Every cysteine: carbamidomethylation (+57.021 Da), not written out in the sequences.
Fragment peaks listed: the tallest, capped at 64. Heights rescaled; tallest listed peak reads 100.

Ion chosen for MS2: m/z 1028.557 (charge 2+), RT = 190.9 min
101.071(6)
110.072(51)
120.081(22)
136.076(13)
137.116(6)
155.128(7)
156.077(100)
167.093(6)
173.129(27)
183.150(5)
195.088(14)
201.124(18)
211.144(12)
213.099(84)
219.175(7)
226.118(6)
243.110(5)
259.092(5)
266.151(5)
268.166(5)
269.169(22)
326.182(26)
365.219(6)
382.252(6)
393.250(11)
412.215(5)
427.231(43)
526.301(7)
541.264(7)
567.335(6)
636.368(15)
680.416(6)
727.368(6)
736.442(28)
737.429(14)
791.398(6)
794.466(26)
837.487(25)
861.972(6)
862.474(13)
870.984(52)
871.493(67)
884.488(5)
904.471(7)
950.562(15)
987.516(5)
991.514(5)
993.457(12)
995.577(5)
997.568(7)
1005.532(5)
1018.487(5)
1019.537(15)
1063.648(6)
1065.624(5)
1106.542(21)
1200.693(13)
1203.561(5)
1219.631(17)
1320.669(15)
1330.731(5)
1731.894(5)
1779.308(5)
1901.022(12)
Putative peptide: SLDPSNLEHLITPLVTIGH
Match probability: 0.99
Next best: nothing close
Mods: none; Bonds covered: 13 of 18; From protein: Sister chromatid cohesion protein PDS5 homolog B (PDS5B, Q9NTI5); Species: Homo sapiens; Neutral mass: 2055.099 Da
Peak annotations:
101.071(6) "unassigned"
110.072(51) "immonium H"
120.081(22) "unassigned"
136.076(13) "unassigned"
137.116(6) "unassigned"
155.128(7) "unassigned"
156.077(100) "y1"
167.093(6) "unassigned"
173.129(27) "a2"
183.150(5) "internal PL-CO"
195.088(14) "y2-H2O"
201.124(18) "b2"
211.144(12) "internal PL"
213.099(84) "y2"
219.175(7) "unassigned"
226.118(6) "unassigned"
243.110(5) "unassigned"
259.092(5) "unassigned"
266.151(5) "unassigned"
268.166(5) "unassigned"
269.169(22) "unassigned"
326.182(26) "y3"
365.219(6) "unassigned"
382.252(6) "unassigned"
393.250(11) "unassigned"
412.215(5) "unassigned"
427.231(43) "y4"
526.301(7) "y5"
541.264(7) "internal PSNLE"
567.335(6) "unassigned"
636.368(15) "unassigned"
680.416(6) "unassigned"
727.368(6) "b7"
736.442(28) "y7"
737.429(14) "unassigned"
791.398(6) "unassigned"
794.466(26) "unassigned"
837.487(25) "y8"
861.972(6) "y16-H2O++"
862.474(13) "y16-NH3++"
870.984(52) "y16++"
871.493(67) "y16++ iso1"
884.488(5) "unassigned"
904.471(7) "unassigned"
950.562(15) "y9"
987.516(5) "unassigned"
991.514(5) "unassigned"
993.457(12) "b9"
995.577(5) "unassigned"
997.568(7) "unassigned"
1005.532(5) "unassigned"
1018.487(5) "unassigned"
1019.537(15) "precursor-H2O++"
1063.648(6) "y10"
1065.624(5) "unassigned"
1106.542(21) "b10"
1200.693(13) "y11"
1203.561(5) "unassigned"
1219.631(17) "b11"
1320.669(15) "b12"
1330.731(5) "unassigned"
1731.894(5) "unassigned"
1779.308(5) "unassigned"
1901.022(12) "b18"

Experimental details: Organism: Homo sapiens. The sample: material: formalin-fixed paraffin-embedded tumor tissue; clinical group: diffuse large B-cell lymphoma; mixed: patient tumor and super-SILAC cell line standard; extract: tryptic peptides, strong anion exchange fractionation. Fragmentation mode: HCD.